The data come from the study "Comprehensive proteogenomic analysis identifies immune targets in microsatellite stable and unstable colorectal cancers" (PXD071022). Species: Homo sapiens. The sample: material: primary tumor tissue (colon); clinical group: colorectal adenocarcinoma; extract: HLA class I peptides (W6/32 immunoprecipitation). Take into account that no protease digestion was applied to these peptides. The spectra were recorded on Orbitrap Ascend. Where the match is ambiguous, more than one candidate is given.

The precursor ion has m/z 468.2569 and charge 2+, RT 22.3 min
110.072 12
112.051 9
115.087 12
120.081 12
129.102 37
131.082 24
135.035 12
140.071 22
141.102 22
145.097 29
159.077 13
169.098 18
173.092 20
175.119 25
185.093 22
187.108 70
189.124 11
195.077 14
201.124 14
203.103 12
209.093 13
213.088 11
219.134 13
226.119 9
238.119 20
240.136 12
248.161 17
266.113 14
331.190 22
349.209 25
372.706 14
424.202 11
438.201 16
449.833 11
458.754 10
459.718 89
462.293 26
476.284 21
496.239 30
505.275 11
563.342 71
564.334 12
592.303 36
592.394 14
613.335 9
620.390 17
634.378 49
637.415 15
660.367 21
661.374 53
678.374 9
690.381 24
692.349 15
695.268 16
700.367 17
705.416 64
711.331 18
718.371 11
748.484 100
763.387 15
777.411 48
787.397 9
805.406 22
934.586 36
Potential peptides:
* ETAATLTTK: 0.99
Calculated monoisotopic mass: 934.4971 Da
Precursor mass error: +2.3 ppm
Matched intensity: 21%
Backbone bonds with an ion: 6 of 8
Organism: Homo sapiens
Order not fixed by the main ion series: E1-T2, T8-K9
What each peak is:
110.072 12 unassigned
112.051 9 unassigned
115.087 12 unassigned
120.081 12 unassigned
129.102 37 y1-18
131.082 24 unassigned
135.035 12 unassigned
140.071 22 unassigned
141.102 22 unassigned
145.097 29 unassigned
159.077 13 unassigned
169.098 18 unassigned
173.092 20 unassigned
175.119 25 unassigned
185.093 22 unassigned
187.108 70 unassigned
189.124 11 unassigned
195.077 14 unassigned
201.124 14 unassigned
203.103 12 a2
209.093 13 unassigned
213.088 11 b2-18
219.134 13 unassigned
226.119 9 unassigned
238.119 20 unassigned
240.136 12 unassigned
248.161 17 y2
266.113 14 unassigned
331.190 22 unassigned
349.209 25 y3
372.706 14 unassigned
424.202 11 unassigned
438.201 16 unassigned
449.833 11 unassigned
458.754 10 unassigned
459.718 89 unassigned
462.293 26 y4
476.284 21 unassigned
496.239 30 unassigned
505.275 11 unassigned
563.342 71 y5
564.334 12 unassigned
592.303 36 unassigned
592.394 14 unassigned
613.335 9 unassigned
620.390 17 unassigned
634.378 49 y6
637.415 15 unassigned
660.367 21 unassigned
661.374 53 unassigned
678.374 9 unassigned
690.381 24 unassigned
692.349 15 unassigned
695.268 16 unassigned
700.367 17 unassigned
705.416 64 y7
711.331 18 unassigned
718.371 11 unassigned
748.484 100 unassigned
763.387 15 unassigned
777.411 48 unassigned
787.397 9 unassigned
805.406 22 unassigned
934.586 36 unassigned